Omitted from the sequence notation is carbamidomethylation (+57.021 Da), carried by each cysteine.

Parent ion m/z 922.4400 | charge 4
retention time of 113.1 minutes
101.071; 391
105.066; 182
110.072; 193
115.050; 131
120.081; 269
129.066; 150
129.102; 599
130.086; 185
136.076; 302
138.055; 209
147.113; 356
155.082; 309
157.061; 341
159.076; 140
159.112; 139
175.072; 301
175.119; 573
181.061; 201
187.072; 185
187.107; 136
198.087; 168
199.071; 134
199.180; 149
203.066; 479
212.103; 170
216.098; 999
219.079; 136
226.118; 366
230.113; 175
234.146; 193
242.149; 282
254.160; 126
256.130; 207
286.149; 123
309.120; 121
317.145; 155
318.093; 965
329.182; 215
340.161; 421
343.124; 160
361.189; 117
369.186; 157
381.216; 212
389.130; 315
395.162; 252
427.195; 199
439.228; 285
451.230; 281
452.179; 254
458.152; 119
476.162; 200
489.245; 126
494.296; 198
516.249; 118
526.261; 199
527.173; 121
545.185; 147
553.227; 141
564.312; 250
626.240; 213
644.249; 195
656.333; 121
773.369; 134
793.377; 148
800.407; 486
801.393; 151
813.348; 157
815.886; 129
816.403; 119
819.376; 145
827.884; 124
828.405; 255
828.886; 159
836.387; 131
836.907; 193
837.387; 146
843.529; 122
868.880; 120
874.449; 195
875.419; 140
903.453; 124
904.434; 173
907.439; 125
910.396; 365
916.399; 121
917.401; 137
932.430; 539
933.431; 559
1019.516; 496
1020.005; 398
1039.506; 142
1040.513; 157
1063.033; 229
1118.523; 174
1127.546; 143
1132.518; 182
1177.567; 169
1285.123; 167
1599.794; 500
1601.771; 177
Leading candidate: SDDASSVSQIQSQTQSPQNVPEKLEENHELFSK [fairly high]
Chemical formula: C154H244N44O61
Monoisotopic mass: 3685.7344 Da
Precursor mass error: -0.9 ppm
Source protein: Gamma-adducin (ADD3, Q9UEY8)
Taxon: Homo sapiens
Residues the ladder does not order: S1-D2, S6-Q11, S12-Q13, T14-Q15, P17-V20, P21-L24, N27-E29
Fragment annotation:
* 147.113 = y1
* 234.146 = y2
* 381.216 = y3
* 494.296 = y4
* 874.449 = y7
* 1132.518 = y9
* 1599.794 = y13
* 800.407 = y13^2+
* 1019.516 = y17^2+
* 1063.033 = y18^2+
* 1177.567 = y20^2+
* 1285.123 = y22^2+
* 203.066 = b2
* 318.093 = b3
* 389.130 = b4
* 476.162 = b5
* 129.102 = y1-H2O
* 130.086 = y1-NH3
* 458.152 = b5-H2O
* 545.185 = b6-H2O
* 644.249 = b7-H2O
* 175.072 = a2
* 317.145 = internal SQT
* 329.182 = internal SQI
* 340.161 = internal PQN
* 427.195 = internal SPQN
* 439.228 = internal PQNV
* 101.071 = immonium Q
* 110.072 = immonium H
* 120.081 = immonium F

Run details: The material is from Homo sapiens. Experimental condition: material: peripheral blood mononuclear cells; treatment: inflammatory stimulation plus dexamethasone; extract: nuclear proteins; method: Q Exactive LC-MS/MS. Fragmentation technique: HCD.